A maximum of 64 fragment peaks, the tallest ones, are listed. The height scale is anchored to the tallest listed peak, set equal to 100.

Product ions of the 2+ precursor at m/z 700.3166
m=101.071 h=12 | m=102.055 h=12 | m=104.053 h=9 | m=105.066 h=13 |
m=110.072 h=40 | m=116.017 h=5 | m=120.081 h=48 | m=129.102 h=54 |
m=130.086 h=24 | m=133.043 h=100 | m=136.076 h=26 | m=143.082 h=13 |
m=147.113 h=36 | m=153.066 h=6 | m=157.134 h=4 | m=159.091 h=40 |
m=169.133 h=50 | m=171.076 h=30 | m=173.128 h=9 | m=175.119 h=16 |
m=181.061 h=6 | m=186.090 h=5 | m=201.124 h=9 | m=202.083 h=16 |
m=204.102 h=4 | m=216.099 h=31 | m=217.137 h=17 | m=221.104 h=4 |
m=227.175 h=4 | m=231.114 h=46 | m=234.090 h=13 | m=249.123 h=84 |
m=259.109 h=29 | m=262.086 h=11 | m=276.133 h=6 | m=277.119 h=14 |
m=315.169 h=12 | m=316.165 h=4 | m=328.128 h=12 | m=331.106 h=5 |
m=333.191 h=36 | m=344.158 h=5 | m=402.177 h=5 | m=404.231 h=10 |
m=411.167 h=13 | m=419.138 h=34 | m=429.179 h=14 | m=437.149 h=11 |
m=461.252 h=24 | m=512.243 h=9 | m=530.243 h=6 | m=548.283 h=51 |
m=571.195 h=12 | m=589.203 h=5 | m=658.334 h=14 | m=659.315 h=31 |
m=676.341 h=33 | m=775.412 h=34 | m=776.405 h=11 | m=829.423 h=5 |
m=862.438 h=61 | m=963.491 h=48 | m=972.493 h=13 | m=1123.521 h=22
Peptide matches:
#1 EFC(cam)TSVQSGAWK, probability 99%
PTMs: carbamidomethylation on C3
Formula: C61H90N16O20S
Calculated mass: 1398.6238 Da
Precursor error: -3.7 ppm
Explained intensity: 68%
Backbone bonds with an ion: 10 of 11
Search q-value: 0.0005
Protein match: Glucose-6-phosphate isomerase (DPMN_173383, A0A9D4E2K9)
Protein positions: 136-147
Labelled peaks: 101.071 -> Q immonium | 102.055 -> a1 | 120.081 -> F immonium | 129.102 -> y1-H2O | 130.086 -> y1-NH3 | 133.043 -> C(cam) immonium | 147.113 -> y1 | 159.091 -> W immonium | 216.099 -> internal-QS | 234.090 -> internal-C(cam)T-CO | 249.123 -> a2 | 259.109 -> b2-H2O | 262.086 -> internal-C(cam)T | 277.119 -> b2 | 315.169 -> internal-SVQ | 316.165 -> y2-NH3 | 333.191 -> y2 | 344.158 -> internal-QSGA | 402.177 -> internal-SGAW | 404.231 -> y3 | 419.138 -> b3-H2O | 437.149 -> b3 | 461.252 -> y4 | 548.283 -> y5 | 658.334 -> y6-H2O | 659.315 -> y6-NH3 | 676.341 -> y6 | 775.412 -> y7 | 862.438 -> y8 | 963.491 -> y9 | 1123.521 -> y10

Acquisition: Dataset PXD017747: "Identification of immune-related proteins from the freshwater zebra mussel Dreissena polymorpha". The sample comes from Dreissena polymorpha. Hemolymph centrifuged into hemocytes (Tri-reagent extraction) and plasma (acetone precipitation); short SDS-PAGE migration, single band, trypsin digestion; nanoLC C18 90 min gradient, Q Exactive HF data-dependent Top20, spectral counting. The proteins had been digested by trypsin. MS instrument: Q Exactive HF.